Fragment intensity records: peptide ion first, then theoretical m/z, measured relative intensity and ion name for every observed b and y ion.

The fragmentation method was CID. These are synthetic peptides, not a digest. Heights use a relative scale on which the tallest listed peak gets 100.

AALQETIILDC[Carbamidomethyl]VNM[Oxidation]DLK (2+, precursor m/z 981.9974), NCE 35
375.224 8 y3+
384.224 2 b4+
513.267 5 b5+
522.259 10 y4+
614.314 7 b6+
636.302 40 y5+
727.398 25 b7+
735.371 12 y6+
840.483 36 b8+
854.418 5 y14++
895.401 36 y7+
910.960 3 y15++
946.479 4 y16++
953.567 40 b9+
1010.428 100 y8+
1068.594 14 b10+
1123.512 69 y9+
1228.624 5 b11+
1236.596 93 y10+
1327.693 12 b12+
1349.680 16 y11+
1441.736 6 b13+
1450.728 12 y12+
1579.771 3 y13+
1588.771 10 b14+
1703.798 2 b15+
1816.882 8 b16+

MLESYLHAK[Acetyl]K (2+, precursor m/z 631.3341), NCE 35
245.132 28 b2+
317.218 56 y2+
319.703 2 y5++
374.174 17 b3+
388.255 39 y3+
401.235 3 y6++
444.751 10 y7++
461.206 9 b4+
473.229 1 b8++
509.272 56 y8++
525.314 73 y4+
558.281 7 b9++
565.814 47 y9++
624.270 3 b5+
638.398 36 y5+
737.354 9 b6+
801.462 40 y6+
874.413 25 b7+
888.494 92 y7+
945.450 15 b8+
1017.536 100 y8+
1115.555 48 b9+
1130.620 11 y9+

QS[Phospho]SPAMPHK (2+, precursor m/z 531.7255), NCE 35
284.172 3 y2+
296.064 4 b2+
340.681 6 y6++
381.224 100 y3+
383.096 5 b3+
384.197 12 y7++
458.673 3 b8++
467.696 9 y8++
480.149 1 b4+
512.265 18 y4+
551.186 2 b5+
583.302 4 y5+
680.355 16 y6+
682.227 26 b6+
767.387 12 y7+
916.338 4 b8+
934.385 3 y8+

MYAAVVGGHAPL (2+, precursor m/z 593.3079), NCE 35
229.155 27 y2+
295.111 15 b2+
300.192 12 y3+
366.148 25 b3+
375.219 1 y8++
410.737 2 y9++
437.185 29 b4+
443.716 10 b9++
446.256 6 y10++
479.234 10 b10++
494.272 28 y5+
527.788 100 y11++
536.254 82 b5+
551.294 93 y6+
635.322 54 b6+
650.362 98 y7+
692.344 20 b7+
749.430 40 y8+
820.468 25 y9+
886.424 20 b9+
891.505 47 y10+
957.461 66 b10+
1054.568 8 y11+

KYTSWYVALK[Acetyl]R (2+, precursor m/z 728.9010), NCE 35
292.166 13 b2+
345.224 12 y2+
393.213 5 b3+
458.309 22 y3+
480.245 4 b4+
529.346 54 y4+
556.792 2 b9++
583.322 1 y9++
628.414 55 y5+
641.845 3 b10++
664.854 11 y10++
666.325 22 b5+
791.477 100 y6+
829.388 17 b6+
928.456 23 b7+
977.557 46 y7+
999.493 14 b8+
1064.589 48 y8+
1112.578 12 b9+
1165.636 84 y9+
1282.683 11 b10+
1328.700 55 y10+

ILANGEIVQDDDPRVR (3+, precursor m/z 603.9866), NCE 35
227.175 60 b2+
264.174 40 y4++
298.213 10 b3+
500.744 20 y8++
527.341 50 y4+
550.278 30 y9++
671.341 20 y11++
699.852 40 y12++
756.874 70 y13++
757.395 100 y6+
848.934 50 y15++

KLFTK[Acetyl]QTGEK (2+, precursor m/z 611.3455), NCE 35
242.186 12 b2+
276.155 7 y2+
330.708 4 b5++
333.177 14 y3+
366.698 3 y6++
389.255 14 b3+
394.737 5 b6++
417.222 6 y7++
434.225 24 y4+
445.261 1 b7++
490.302 13 b4+
490.756 6 y8++
538.293 15 b9++
547.298 22 y9++
562.283 15 y5+
660.408 13 b5+
732.389 12 y6+
788.466 12 b6+
833.436 42 y7+
889.514 17 b7+
946.536 12 b8+
980.505 100 y8+
1075.578 45 b9+
1093.589 69 y9+

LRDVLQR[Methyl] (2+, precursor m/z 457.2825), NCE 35
189.135 74 y1+
265.176 2 y4++
270.192 26 b2+
299.190 6 b5++
317.193 17 y2+
322.690 5 y5++
363.219 20 b6++
385.219 51 b3+
400.741 44 y6++
430.277 52 y3+
484.288 14 b4+
529.346 57 y4+
597.372 38 b5+
644.373 100 y5+
725.430 89 b6+
800.474 6 y6+

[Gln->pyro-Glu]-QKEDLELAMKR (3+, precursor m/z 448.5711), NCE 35
175.119 14 y1+
185.092 4 b3++
217.631 5 y3++
240.134 21 b2+
253.149 18 y4++
303.214 17 y2+
309.691 91 y5++
363.669 2 b6++
369.177 8 b3+
374.213 12 y6++
420.211 6 b7++
430.755 56 y7++
434.254 67 y3+
484.204 22 b4+
488.268 45 y8++
505.292 94 y4+
552.790 100 y9++
597.288 20 b5+
618.376 42 y5+
726.330 42 b6+
747.418 6 y6+
839.415 10 b7+
910.452 3 b8+

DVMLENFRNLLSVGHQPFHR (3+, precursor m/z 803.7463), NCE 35
312.178 4 y2+
342.682 2 y5++
346.143 4 b3+
411.212 11 y6++
439.723 9 y7++
459.227 7 b4+
489.257 9 y8++
503.245 4 b8++
532.773 15 y9++
556.299 100 y4+
560.266 9 b9++
588.270 4 b5+
589.315 13 y10++
616.808 15 b10++
645.857 7 y11++
673.350 13 b11++
684.358 41 y5+
702.313 9 b6+
702.878 7 y12++
716.866 11 b12++
766.401 50 b13++
780.929 13 y13++
794.911 65 b14++
821.417 30 y6+
849.381 17 b7+
854.463 11 y14++
863.441 17 b15++
878.438 57 y7+
911.485 26 y15++
927.470 100 b16++
975.996 59 b17++
977.506 28 y8+
1005.482 9 b8+
1032.548 39 y17++
1049.531 11 b18++
1064.538 35 y9+
1098.068 41 y18++
1118.060 46 b19++
1119.525 46 b9+
1147.602 2 y19++
1177.623 7 y10+
1232.609 15 b10+
1345.693 13 b11+
1432.725 4 b12+
1531.794 15 b13+
1588.815 11 b14+

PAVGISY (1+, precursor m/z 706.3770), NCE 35
268.166 17 b3+
269.113 10 y2+
325.187 42 b4+
382.197 2 y3+
438.271 100 b5+
439.219 6 y4+
525.303 52 b6+
538.287 28 y5+
609.324 3 y6+